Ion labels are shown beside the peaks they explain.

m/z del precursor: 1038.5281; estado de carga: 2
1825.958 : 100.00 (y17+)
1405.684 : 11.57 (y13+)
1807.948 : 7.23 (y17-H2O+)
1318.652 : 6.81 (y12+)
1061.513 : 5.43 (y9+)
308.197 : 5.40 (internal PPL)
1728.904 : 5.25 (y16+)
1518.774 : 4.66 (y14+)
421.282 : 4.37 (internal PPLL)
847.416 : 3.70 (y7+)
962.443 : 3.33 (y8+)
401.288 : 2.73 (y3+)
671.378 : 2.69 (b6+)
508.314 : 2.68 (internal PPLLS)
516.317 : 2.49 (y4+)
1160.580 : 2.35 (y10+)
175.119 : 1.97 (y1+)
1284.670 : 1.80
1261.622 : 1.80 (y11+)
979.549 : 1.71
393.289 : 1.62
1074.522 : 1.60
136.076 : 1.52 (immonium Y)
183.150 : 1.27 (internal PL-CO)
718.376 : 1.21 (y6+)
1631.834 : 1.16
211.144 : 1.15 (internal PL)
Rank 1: YSPPLLSGTVVDESDDILR - 99%
PTMs: none
Formula: C91H146N22O33
Calculated mass: 2075.0423 Da
Precursor error: -0.3 ppm
Explained intensity: 96%
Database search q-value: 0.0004
Organism: Trypanosoma brucei
Precursor neutral mass: 2075.042 Da
Residues whose order the peaks leave open: Y1-S2, P4-L5, S14-D15

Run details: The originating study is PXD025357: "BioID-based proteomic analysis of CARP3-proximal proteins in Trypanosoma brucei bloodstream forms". Taxonomy: Trypanosoma brucei. Conditions of this sample: material: cells; time: bloodstream form. Proteolysis: trypsin. Instrument | Q Exactive. Fragment m/z values are singly charged equivalents where a charge could be assigned, and as recorded otherwise.